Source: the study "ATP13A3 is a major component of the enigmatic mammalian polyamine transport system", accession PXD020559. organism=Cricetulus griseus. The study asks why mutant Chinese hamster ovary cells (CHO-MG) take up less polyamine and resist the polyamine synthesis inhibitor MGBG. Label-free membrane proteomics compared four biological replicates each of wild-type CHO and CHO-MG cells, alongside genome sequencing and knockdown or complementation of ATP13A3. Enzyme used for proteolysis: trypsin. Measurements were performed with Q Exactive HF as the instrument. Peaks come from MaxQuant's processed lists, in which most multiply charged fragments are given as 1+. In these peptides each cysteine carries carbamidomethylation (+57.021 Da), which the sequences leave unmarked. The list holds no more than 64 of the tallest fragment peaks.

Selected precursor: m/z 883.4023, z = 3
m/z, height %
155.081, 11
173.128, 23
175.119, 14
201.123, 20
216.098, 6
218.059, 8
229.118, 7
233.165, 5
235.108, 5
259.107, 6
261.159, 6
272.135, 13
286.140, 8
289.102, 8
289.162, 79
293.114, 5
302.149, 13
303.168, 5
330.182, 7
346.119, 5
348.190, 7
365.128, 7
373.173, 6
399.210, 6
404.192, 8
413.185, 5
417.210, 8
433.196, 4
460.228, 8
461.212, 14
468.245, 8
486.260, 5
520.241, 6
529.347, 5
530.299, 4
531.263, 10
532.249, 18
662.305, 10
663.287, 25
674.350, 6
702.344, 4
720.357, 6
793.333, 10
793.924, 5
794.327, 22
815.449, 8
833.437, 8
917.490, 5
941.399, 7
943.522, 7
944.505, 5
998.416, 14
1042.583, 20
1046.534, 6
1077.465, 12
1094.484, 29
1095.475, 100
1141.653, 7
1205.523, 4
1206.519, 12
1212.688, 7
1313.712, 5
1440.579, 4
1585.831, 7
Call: SLFSLGDIVEFGCQPGFMMAGN[Deamidated]NR
How sure: 98%
Molecular formula: C115H174N30O36S3 | Monoisotopic mass: 2647.1869 Da | Precursor mass error: -0.7 ppm | Cleavages seen: 15 of 23 | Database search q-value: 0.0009 | Protein: Complement component receptor 1-like protein (Cr1l, A0A9J7G080) | Precursor neutral mass: 2647.185 Da
Explained peaks:
- 175.119: y1
- 289.162: y2
- 404.192: y3
- 461.212: y4
- 532.249: y5
- 663.287: y6
- 794.327: y7
- 941.399: y8
- 998.416: y9
- 1095.475: y10
- 1440.579: y13
- 201.123: b2
- 348.190: b3
- 720.357: b7
- 833.437: b8
- 272.135: y2-NH3
- 1206.519: y11-NH3
- 330.182: b3-H2O
- 417.210: b4-H2O
- 530.299: b5-H2O
- 702.344: b7-H2O
- 173.128: a2
- 155.081: internal PG
- 218.059: internal GC
- 229.118: internal DI
- 233.165: internal LF-CO
- 235.108: internal FS
- 261.159: internal LF
- 286.140: internal LGD
- 302.149: internal PGF
- 346.119: internal GCQ
- 365.128: internal FGC
- 373.173: internal SLGD